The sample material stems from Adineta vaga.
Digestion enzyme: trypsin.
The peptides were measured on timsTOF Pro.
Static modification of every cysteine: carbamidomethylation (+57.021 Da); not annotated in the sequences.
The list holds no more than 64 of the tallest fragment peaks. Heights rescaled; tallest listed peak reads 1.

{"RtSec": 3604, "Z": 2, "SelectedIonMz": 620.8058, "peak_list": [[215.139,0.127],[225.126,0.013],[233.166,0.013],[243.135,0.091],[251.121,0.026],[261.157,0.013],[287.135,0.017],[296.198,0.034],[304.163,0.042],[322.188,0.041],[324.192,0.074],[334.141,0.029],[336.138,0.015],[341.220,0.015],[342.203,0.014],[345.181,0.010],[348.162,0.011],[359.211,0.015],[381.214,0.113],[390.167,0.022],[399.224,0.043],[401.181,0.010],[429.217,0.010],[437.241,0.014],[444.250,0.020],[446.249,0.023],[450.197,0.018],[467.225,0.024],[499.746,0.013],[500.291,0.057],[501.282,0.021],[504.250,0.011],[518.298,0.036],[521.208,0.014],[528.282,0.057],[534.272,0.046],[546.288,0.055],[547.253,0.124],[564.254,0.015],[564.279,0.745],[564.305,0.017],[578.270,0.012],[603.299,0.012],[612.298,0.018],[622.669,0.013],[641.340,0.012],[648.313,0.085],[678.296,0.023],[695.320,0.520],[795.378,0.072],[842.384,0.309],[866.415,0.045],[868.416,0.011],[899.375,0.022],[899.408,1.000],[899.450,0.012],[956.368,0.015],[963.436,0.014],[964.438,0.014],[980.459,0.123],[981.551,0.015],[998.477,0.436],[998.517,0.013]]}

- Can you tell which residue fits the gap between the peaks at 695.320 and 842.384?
  Spacing 147.064 -> phenylalanine (F), residue mass 147.068.

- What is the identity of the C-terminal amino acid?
  It is arginine (R).

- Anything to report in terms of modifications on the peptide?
  No reportable modification.

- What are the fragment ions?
  215.139 (a2); 225.126 (b2-H2O); 243.135 (b2); 287.135 (y2-NH3); 304.163 (y2); 324.192 (b3-H2O); 336.138 (internal-GFM); 342.203 (b3); 348.162 (y5²⁺); 381.214 (b4-H2O); 390.167 (internal-PYE); 399.224 (b4); 450.197 (y3-NH3); 467.225 (y3); 499.746 (y8²⁺); 518.298 (a5); 521.208 (internal-MPYE); 528.282 (b5-H2O); 546.288 (b5); 547.253 (y4-NH3); 564.279 (y4); 612.298 (precursor-NH3²⁺); 678.296 (y5-NH3); 695.320 (y5); 842.384 (y6); 899.408 (y7); 980.459 (y8-H2O); 998.477 (y8)

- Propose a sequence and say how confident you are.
  ELVGFMPYER
Chance of being right: 0.99

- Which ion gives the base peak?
  At m/z 899.408: y7, corresponding to the last 7 residues (GFMPYER), charge 1+.

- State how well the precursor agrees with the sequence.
  m/z calculated: 620.8052. Resulting error: +1.0 ppm.